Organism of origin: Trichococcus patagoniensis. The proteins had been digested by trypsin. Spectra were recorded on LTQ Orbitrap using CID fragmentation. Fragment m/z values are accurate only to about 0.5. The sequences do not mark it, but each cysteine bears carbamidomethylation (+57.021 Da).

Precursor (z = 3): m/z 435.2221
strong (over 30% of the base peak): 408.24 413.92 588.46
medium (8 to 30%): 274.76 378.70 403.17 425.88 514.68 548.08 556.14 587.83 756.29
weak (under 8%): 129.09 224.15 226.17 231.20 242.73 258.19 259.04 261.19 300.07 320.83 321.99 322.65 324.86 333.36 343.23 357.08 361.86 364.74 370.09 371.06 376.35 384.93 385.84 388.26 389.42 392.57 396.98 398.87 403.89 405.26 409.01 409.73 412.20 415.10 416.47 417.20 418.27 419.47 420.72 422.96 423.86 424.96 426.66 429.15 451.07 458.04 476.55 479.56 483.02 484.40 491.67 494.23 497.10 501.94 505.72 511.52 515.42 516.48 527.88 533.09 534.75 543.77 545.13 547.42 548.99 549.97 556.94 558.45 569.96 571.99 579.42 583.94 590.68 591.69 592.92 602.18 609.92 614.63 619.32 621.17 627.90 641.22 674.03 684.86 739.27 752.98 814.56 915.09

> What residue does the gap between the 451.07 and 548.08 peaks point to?
The gap amounts to 97.01; the matching residue is proline (P) at residue mass 97.05.

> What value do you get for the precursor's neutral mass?
A neutral mass of 1302.644 Da follows from (m/z − 1.00728) × 3.

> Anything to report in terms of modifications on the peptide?
Yes, the peptide carries oxidation on M9.

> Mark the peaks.
321.99 [y2], 451.07 [y3], 548.08 [y4], 274.76 [y4 2+], 343.23 [y5 2+], 514.68 [y8 2+], 588.46 [y9 2+], 756.29 [b6], 378.70 [b6 2+], 491.67 [b8 2+], 259.04 [b2-NH3], 556.14 [b9-H2O 2+], 548.99 [y4 M+1]

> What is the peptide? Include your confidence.
KFLTEHPEM[Oxidation]R (near certain)

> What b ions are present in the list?
b6 and b8.

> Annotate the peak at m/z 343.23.
m/z 343.23 is due to y5 2+, that is, the last 5 residues (HPEMR), charge 2+.